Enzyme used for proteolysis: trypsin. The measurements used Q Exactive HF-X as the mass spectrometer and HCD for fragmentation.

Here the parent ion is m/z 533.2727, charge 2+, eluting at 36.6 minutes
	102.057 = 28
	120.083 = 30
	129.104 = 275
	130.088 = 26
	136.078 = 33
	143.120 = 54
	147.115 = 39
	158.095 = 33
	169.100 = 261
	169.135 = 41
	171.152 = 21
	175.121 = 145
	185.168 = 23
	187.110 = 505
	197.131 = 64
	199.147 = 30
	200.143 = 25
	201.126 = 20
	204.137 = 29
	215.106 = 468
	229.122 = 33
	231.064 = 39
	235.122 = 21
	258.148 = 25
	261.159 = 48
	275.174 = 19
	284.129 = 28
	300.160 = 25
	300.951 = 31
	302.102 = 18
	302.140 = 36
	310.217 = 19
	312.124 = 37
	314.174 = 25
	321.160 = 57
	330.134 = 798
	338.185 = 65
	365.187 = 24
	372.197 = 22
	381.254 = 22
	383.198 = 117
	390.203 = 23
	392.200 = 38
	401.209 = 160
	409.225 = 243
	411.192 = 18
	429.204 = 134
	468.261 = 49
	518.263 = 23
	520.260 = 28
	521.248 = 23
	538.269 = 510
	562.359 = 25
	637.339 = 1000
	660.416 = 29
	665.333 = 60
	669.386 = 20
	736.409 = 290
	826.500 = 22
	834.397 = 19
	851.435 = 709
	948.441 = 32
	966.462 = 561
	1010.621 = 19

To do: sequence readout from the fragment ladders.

The precursor's neutral mass is 1064.531 Da, given m/z 533.2727 and charge 2+.

Start at 19.018 (water plus a proton) and follow the y series from the C-terminus:
y1 175.121: +156.103 = R
y2 338.185: +163.064 = Y
y3 409.225: +71.040 = A
y4 538.269: +129.044 = E
y5 637.339: +99.070 = V
y6 736.409: +99.070 = V
y7 851.435: +115.026 = D
y8 966.462: +115.027 = D
Final y -> MH+: 99.08 = V

From a start of one proton (1.007), the b ions read from the N-terminal end:
b2 215.106: +214.099 = perhaps D + V (order unknown)
b3 330.134: +115.028 = D
b4 429.204: +99.070 = V

The peptide assignment is VDDVVEAYR, for which the calculated mass is 1064.514 Da.

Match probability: 99%
Matched peaks: 102.057: imm. E, 136.078: imm. Y, 158.095: y1-NH3, 171.152: internal VV-CO, 175.121: y1, 187.110: a2, 199.147: internal VV, 201.126: internal VE-CO, 215.106: b2, 229.122: internal VE, 231.064: internal DD, 300.160: internal VEA, 302.140: a3, 312.124: b3-H2O, 314.174: internal DVV, 321.160: y2-NH3, 330.134: b3, 338.185: y2, 392.200: y3-NH3, 401.209: a4, 409.225: y3, 411.192: b4-H2O, 429.204: b4, 520.260: y4-H2O, 521.248: y4-NH3, 538.269: y4, 637.339: y5, 736.409: y6, 851.435: y7, 966.462: y8